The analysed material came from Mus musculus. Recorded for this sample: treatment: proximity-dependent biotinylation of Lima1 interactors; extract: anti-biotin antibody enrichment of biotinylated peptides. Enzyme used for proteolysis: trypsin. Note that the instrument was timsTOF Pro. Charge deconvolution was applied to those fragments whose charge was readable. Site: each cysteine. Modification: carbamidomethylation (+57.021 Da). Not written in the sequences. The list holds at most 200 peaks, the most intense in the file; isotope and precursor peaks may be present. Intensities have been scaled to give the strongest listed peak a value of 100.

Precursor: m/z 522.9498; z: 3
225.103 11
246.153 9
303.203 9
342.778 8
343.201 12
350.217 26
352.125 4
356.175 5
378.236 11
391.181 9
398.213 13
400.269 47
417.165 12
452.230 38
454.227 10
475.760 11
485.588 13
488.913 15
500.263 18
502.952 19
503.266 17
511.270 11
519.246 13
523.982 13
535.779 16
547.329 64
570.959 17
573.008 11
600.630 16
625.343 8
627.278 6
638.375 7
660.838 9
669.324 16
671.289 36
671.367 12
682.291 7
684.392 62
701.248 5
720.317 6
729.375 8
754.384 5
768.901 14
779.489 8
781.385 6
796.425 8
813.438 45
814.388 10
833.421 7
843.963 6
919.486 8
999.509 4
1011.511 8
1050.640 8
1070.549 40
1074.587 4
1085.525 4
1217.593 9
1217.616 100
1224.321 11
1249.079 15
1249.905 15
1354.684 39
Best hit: LVHFAWEHFKPR
How sure: firm
Intensity explained: 52% | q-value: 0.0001 | From protein: Opioid growth factor receptor (Ogfr, Q99PG2) | Location: 260-271 | Neutral mass: 1565.828 Da | Termini: one end was not made by the enzyme
What each peak is: 350.217 (b3+), 398.213 (y6-H2O++), 400.269 (y3+), 452.230 (y10+++), 500.263 (y7++), 535.779 (y8++), 547.329 (y4+), 669.324 (y10-NH3++), 684.392 (y5+), 796.425 (y6-NH3+), 813.438 (y6+), 999.509 (y7+), 1070.549 (y8+), 1217.616 (y9+), 1354.684 (y10+)